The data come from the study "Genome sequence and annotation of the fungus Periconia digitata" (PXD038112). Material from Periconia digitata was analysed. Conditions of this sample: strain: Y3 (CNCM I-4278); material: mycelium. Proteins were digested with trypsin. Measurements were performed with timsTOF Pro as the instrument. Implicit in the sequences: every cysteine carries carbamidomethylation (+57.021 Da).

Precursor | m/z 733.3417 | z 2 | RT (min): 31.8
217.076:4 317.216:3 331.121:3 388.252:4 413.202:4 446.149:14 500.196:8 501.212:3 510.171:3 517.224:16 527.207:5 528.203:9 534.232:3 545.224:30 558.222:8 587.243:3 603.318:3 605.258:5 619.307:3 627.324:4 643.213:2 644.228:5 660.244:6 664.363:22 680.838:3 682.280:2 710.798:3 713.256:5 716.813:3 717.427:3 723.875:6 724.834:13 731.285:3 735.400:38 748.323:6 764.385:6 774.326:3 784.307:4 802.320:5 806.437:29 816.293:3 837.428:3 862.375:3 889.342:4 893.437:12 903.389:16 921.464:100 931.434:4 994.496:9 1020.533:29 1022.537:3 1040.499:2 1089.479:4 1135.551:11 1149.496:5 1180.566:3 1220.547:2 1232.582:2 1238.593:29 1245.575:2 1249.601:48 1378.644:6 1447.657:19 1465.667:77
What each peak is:
317.216  y3 +LGK
388.252  y4 +A
664.363  y6 +FE
735.400  y7 +A
806.437  y8 +A
921.464  y9 +D
1020.533  y10 +V
1135.551  y11 +D
1249.601  y12 +N
1378.644  y13 +E
331.121  b3 +SEN
446.149  b4 +D
545.224  b5 +V
660.244  b6 +D
731.285  b7 +A
802.320  b8 +A
1232.582  y12-NH3
527.207  b5-H2O
643.213  b6-NH3
784.307  b8-H2O
517.224  a5
774.326  a8
724.834  parent-NH3 2+
1465.667  parent
Candidate: SENDVDAAFEALGK
Match confidence: 99%
Modifications: none
Formula: C62H96N16O25
Calculated monoisotopic mass: 1464.6733 Da
Cleavages seen: 10 of 13
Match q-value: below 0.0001
Protein: Phosphoribosylaminoimidazole carboxylase (PDIGIT_LOCUS7645, A0A9W4UF57)
Position in protein: 162-175
Taxon: Periconia digitata
Measured neutral mass: 1464.669 Da